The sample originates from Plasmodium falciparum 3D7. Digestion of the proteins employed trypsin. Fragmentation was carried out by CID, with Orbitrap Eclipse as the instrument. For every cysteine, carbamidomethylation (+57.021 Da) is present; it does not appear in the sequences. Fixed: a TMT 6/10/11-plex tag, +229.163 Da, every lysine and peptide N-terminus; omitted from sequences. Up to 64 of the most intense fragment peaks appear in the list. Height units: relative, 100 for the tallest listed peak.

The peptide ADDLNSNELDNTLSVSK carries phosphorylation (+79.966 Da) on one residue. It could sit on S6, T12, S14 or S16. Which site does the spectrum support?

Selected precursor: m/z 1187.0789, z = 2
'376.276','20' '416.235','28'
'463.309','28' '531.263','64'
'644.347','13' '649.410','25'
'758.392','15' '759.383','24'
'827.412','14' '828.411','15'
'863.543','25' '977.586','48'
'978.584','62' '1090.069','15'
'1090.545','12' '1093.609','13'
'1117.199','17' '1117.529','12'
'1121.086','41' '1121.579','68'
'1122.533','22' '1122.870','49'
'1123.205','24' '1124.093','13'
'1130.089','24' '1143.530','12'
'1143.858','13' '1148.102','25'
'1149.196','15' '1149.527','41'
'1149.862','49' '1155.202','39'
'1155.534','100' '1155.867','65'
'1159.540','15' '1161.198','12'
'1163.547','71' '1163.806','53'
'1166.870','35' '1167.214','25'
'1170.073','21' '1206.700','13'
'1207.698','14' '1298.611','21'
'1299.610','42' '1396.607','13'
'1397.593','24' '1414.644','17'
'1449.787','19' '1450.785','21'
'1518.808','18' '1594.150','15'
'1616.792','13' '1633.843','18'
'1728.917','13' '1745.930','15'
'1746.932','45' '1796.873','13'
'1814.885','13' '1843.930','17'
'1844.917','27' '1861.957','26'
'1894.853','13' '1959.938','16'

The evidence from y_6 at 863.543 and y_7 at 977.586 fits S6 and not T12. The signal assigned to y_4 at 649.410, y_6 at 863.543 and y_7 at 977.586 is compatible with S6 and not with S14. Take y_2 at 463.309, y_4 at 649.410 and y_7 at 977.586: this evidence fits S6 and not S16. The modification is on S6: ADDLNS[+79.9663]NELDNTLSVSK.

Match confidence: 0.99
Marked peaks:
- 531.263: b_3
- 977.586: y_7
- 416.235: b_2
- 463.309: y_2
- 649.410: y_4
- 863.543: y_6
- 1298.611: b_10-H3PO4
- 376.276: y_1
- 828.411: b_6-H3PO4 M+1
- 758.392: b_5
- 827.412: b_6-H3PO4
- 644.347: b_4